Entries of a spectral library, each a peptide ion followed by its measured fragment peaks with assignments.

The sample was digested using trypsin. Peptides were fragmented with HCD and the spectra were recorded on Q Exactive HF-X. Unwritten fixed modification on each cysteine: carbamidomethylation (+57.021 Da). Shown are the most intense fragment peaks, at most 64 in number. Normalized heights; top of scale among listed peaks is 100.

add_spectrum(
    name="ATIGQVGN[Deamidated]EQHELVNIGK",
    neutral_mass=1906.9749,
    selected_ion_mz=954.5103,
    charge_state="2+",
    ions=[(106.052,18),(106.108,13),(120.083,11),(129.104,41,"y1-H2O"),(147.115,20,"y1"),(173.095,12,"b2"),(186.090,20,"internal-GQ"),(187.147,100,"internal-TI-CO"),(204.137,53,"y2"),(215.142,55,"internal-TI"),(218.153,15),(259.096,11),(261.160,33),(268.169,27,"b3-H2O"),(299.176,22,"internal-IGQ"),(317.223,25,"y3"),(343.203,13,"b4"),(344.186,17),(360.230,13),(372.192,11),(390.202,15),(431.268,57,"y4"),(453.253,17,"b5-H2O"),(471.262,21,"b5"),(519.247,21),(530.338,22,"y5"),(552.322,19,"b6-H2O"),(563.297,11),(570.333,19,"b6"),(643.425,17,"y6"),(719.383,15,"y13²⁺"),(772.469,12,"y7"),(811.922,35,"y15²⁺"),(823.461,13),(849.113,18),(868.464,23,"y16²⁺"),(890.485,13),(909.533,14,"y8"),(936.492,11),(945.497,38,"parent-H2O²⁺"),(945.989,57,"parent-NH3²⁺"),(1007.568,15),(1016.507,27),(1017.006,37),(1037.593,11,"y9"),(1059.535,39),(1066.037,15),(1066.543,30),(1101.562,13),(1102.063,26),(1143.600,11),(1166.627,23,"y10"),(1194.603,24),(1259.124,17),(1281.661,18,"y11"),(1290.671,15),(1323.649,20),(1338.685,63,"y12"),(1389.742,21),(1437.750,26,"y13"),(1477.750,22,"b14"),(1518.792,13),(1519.771,11),(1647.807,12)]
)
Assignment confidence: 99%